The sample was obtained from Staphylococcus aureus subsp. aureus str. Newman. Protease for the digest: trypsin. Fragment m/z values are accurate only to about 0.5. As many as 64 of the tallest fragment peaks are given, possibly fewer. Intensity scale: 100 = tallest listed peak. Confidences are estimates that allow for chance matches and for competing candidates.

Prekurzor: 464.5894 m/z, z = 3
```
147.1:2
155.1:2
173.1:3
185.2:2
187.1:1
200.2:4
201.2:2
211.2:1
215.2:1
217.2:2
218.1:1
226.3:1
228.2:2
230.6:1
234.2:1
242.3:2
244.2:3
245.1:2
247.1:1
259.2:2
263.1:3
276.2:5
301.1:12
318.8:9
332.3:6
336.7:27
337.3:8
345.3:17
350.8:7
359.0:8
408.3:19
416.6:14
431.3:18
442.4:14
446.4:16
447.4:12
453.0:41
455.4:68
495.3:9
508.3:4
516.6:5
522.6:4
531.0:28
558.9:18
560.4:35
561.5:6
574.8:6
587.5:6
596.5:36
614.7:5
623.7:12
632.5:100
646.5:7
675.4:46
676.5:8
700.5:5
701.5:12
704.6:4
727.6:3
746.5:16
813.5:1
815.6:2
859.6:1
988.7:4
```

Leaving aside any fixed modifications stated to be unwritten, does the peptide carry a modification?
Nope.

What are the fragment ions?
332.3 (y3) | 431.3 (y4) | 560.4 (y5) | 675.4 (y6) | 746.5 (y7) | 859.6 (y8) | 988.7 (y9) | 558.9 (y10^2) | 632.5 (y11^2) | 276.2 (b2) | 646.5 (b5) | 531.0 (b9^2) | 200.2 (y2-H2O) | 259.2 (b2-NH3) | 700.5 (b6-NH3) | 623.7 (b11^2 or y11-H2O^2) | 561.5 (y5 isotope) | 676.5 (y6 isotope)

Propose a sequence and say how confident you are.
KFKEIADEVNAK - 99%

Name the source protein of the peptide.
Serine hydroxymethyltransferase (glyA, A6QIV7), residues 182 to 193.

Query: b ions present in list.
b2, b5 and b9.

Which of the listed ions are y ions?
y3, y4, y5, y6, y7, y8, y9, y10 and y11.